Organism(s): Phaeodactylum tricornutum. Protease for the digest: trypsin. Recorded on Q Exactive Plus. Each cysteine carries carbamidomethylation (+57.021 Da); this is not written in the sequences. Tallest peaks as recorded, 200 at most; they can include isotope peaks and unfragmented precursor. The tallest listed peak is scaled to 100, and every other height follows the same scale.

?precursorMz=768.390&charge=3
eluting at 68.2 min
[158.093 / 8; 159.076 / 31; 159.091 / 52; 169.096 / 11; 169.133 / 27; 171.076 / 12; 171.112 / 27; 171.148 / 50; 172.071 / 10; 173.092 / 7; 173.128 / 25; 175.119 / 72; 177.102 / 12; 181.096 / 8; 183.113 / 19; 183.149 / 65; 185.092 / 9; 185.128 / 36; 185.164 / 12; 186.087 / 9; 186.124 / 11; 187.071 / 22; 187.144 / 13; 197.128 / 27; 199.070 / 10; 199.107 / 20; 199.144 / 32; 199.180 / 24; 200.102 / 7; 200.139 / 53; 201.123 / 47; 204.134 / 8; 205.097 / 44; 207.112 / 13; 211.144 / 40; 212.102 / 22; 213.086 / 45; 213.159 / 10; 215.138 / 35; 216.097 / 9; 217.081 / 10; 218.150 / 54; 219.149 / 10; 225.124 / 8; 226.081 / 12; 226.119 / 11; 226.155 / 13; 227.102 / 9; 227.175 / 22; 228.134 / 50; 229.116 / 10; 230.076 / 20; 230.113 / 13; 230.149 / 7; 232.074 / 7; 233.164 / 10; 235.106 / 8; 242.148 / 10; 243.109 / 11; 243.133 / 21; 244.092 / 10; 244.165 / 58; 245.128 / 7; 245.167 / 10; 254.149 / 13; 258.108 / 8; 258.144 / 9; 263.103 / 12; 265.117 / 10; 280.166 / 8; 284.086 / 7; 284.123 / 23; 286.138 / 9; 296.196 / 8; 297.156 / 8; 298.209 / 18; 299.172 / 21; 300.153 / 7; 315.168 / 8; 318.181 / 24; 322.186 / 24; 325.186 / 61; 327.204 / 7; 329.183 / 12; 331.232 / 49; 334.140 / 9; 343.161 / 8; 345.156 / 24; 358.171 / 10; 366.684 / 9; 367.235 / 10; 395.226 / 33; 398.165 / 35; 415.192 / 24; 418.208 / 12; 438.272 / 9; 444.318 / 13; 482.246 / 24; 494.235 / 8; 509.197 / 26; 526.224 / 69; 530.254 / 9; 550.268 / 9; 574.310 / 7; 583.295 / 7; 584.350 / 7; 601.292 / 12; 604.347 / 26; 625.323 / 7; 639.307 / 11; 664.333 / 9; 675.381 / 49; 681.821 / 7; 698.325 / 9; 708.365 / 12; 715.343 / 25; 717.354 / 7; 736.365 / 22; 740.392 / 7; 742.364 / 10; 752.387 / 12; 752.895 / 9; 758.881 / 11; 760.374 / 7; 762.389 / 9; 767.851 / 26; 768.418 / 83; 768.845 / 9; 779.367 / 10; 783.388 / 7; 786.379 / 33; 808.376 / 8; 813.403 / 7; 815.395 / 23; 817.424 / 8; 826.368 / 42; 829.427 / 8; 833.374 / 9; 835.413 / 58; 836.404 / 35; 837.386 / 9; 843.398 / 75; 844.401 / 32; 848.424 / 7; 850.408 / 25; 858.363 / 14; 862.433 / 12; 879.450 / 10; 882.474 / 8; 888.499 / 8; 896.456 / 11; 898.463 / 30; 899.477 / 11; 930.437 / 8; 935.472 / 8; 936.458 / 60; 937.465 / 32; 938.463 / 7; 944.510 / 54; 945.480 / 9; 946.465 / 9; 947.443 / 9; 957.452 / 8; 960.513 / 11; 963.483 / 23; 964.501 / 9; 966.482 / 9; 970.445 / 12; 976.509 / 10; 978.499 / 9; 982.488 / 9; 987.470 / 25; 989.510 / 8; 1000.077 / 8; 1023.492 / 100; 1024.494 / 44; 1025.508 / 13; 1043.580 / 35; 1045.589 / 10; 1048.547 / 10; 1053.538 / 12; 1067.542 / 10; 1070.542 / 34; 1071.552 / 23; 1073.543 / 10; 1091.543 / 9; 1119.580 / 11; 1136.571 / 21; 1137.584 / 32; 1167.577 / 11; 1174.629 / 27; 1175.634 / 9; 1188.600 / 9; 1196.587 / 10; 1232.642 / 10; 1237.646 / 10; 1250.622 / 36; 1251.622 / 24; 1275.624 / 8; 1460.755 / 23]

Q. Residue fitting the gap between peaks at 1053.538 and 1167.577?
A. With a residue mass of 114.043, asparagine (N) matches the gap of 114.039.

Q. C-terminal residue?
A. It is lysine (K).

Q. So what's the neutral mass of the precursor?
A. 2302.148 Da, found by subtracting 1.00728 from the m/z and multiplying the difference by 3.

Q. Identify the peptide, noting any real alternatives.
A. FGLPDANQPLNLSTCACILAK - very high

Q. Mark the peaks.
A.
1023.492  y9
843.398  b8
526.224  PDANQ internal
325.186  PLN internal
936.458  y8
835.413  y7
218.150  y2
200.139  y2-18
331.232  y3
675.381  y6
201.123  y2-17
205.097  b2
1024.494  y9 iso1
826.368  b8-17
1250.622  y11
398.165  PDAN internal
937.465  y8 iso1
844.401  b8 iso1
604.347  y5
715.343  b7
345.156  ACI internal
318.181  b3
1251.622  y11 iso1
1460.755  y13
284.123  PDA internal
1136.571  y10
298.209  ILA internal
444.318  y4
418.208  y7^2
1053.538  b10
177.102  a2
601.292  b6
1167.577  b11
762.389  parent-18^3
438.272  PLNL internal
530.254  b5
315.168  NLS internal
297.156  NLS-18 internal
938.463  y8 iso2